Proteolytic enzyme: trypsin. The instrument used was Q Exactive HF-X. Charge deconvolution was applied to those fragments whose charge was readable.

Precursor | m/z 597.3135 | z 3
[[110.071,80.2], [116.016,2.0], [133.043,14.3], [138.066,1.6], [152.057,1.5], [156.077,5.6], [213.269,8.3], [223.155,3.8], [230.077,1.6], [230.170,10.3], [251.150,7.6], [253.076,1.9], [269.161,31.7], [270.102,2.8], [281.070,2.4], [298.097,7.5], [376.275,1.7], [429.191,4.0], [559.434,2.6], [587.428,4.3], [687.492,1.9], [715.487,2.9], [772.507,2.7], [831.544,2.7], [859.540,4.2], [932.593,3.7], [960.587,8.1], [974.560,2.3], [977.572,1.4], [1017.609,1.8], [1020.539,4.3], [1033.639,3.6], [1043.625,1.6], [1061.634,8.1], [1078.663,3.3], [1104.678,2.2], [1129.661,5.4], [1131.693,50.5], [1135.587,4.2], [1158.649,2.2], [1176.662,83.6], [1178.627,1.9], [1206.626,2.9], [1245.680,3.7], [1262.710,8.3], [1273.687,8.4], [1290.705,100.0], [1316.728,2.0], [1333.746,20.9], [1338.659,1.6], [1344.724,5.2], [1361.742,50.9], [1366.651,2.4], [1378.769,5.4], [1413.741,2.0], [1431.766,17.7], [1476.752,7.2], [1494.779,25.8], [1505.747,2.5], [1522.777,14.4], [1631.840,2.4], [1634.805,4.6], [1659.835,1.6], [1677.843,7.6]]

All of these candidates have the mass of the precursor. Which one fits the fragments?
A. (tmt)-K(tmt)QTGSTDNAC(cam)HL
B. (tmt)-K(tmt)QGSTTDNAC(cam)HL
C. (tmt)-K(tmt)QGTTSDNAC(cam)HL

B, which is (tmt)-K(tmt)QGSTTDNAC(cam)HL.

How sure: 99%
Fragment annotation:
110.071 immonium H
133.043 immonium C(cam)
230.077 internal DN
230.170 cleaved tag
251.150 y2-H2O
269.161 y2
270.102 internal C(cam)H-CO
298.097 internal C(cam)H
429.191 y3
559.434 a1
587.428 b1
687.492 a2
715.487 b2
772.507 b3
831.544 a4
859.540 b4
932.593 a5
960.587 b5
1033.639 a6
1043.625 b6-H2O
1061.634 b6
1158.649 b7-H2O
1176.662 b7
1262.710 a8
1273.687 b8-NH3
1290.705 b8
1333.746 a9
1344.724 b9-NH3
1361.742 b9